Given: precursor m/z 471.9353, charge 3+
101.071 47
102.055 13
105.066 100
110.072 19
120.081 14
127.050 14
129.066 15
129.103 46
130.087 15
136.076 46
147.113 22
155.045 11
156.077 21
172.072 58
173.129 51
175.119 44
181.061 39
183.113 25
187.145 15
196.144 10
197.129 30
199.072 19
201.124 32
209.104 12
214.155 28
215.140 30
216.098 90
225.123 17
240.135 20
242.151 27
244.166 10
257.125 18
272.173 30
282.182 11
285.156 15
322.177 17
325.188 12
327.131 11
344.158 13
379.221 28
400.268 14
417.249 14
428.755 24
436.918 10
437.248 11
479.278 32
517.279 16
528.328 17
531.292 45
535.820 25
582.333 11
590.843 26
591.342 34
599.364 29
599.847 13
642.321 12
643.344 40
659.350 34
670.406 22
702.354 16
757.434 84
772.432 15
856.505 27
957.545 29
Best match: SQQLTVSAAQKPR, 0.99
Modified residues: none; Order taken from the database: S1-Q2
Labelled peaks: b2 (216.098), y7 (757.434), immonium Q (101.071), y1 (175.119), y11-NH3++ (591.342), y9++ (479.278), y2 (272.173), y5 (599.364), y9 (957.545), y7++ (379.221), y8 (856.505), y11-H2O++ (590.843), y10++ (535.820), y8++ (428.755), y6 (670.406), b2-NH3 (199.072), y4 (528.328), y3 (400.268), b3 (344.158), y11++ (599.847), b3-NH3 (327.131), y5-NH3 (582.333)

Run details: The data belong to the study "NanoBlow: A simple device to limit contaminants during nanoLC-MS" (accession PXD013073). The sample analysed here came from Mus musculus. Sample details: material: brain tryptic digest; dose: 100 ng peptide injected. Proteolysis was carried out with trypsin. Instrument: Q Exactive (fragmentation by HCD).